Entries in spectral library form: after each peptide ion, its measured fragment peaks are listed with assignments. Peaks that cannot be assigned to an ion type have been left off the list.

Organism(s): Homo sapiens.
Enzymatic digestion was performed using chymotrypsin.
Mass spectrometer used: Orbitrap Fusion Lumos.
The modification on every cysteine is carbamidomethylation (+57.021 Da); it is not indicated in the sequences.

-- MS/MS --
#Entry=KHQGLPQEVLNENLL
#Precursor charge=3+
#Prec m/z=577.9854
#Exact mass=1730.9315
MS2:
[101.071, 288] [Q immonium]
[102.055, 459] [E immonium]
[110.071, 387] [H immonium]
[132.102, 782] [y1]
[245.186, 433] [y2]
[459.743, 321] [b8^2]
[509.281, 823] [b9^2]
[564.326, 584] [b5]
[565.824, 264] [b10^2]
[622.848, 662] [b11^2]
[687.359, 1000] [b12^2]
[744.390, 742] [b13^2]
[918.471, 309] [b8]
[1017.552, 427] [b9]
Confidence: 0.99